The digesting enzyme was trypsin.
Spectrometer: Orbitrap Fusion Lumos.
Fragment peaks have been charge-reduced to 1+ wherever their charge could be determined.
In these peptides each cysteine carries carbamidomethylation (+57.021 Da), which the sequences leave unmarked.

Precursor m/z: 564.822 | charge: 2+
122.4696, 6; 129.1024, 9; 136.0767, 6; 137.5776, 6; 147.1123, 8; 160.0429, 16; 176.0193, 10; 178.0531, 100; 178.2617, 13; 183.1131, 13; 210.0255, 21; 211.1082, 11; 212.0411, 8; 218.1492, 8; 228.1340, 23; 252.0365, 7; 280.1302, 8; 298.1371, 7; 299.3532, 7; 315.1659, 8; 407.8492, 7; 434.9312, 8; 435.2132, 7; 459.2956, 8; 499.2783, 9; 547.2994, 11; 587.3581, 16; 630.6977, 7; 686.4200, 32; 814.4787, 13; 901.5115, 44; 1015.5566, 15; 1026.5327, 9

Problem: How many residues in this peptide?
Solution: It contains 10 residues.

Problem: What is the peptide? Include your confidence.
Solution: LNSQVQQLAK
Probability correct: 99%

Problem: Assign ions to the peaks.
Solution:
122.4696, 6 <?>; 129.1024, 9 <y1-H2O>; 136.0767, 6 <?>; 137.5776, 6 <?>; 147.1123, 8 <y1>; 160.0429, 16 <?>; 176.0193, 10 <?>; 178.0531, 100 <?>; 178.2617, 13 <?>; 183.1131, 13 <?>; 210.0255, 21 <?>; 211.1082, 11 <b2-NH3>; 212.0411, 8 <?>; 218.1492, 8 <y2>; 228.1340, 23 <b2>; 252.0365, 7 <?>; 280.1302, 8 <?>; 298.1371, 7 <b3-NH3>; 299.3532, 7 <?>; 315.1659, 8 <b3>; 407.8492, 7 <?>; 434.9312, 8 <?>; 435.2132, 7 <?>; 459.2956, 8 <y4>; 499.2783, 9 <y9-H2O++>; 547.2994, 11 <?>; 587.3581, 16 <y5>; 630.6977, 7 <?>; 686.4200, 32 <y6>; 814.4787, 13 <y7>; 901.5115, 44 <y8>; 1015.5566, 15 <y9>; 1026.5327, 9 <?>

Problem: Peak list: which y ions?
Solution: y1, y2, y4, y5, y6, y7, y8 and y9.

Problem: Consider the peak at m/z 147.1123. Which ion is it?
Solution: You are looking at y1 at m/z 147.1123, which corresponds to the last residue (K), charge 1+.

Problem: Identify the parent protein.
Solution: glutamine--fructose-6-phosphate transaminase (isomerizing) (Gfat2, Q9VAW3), residues 525 to 534.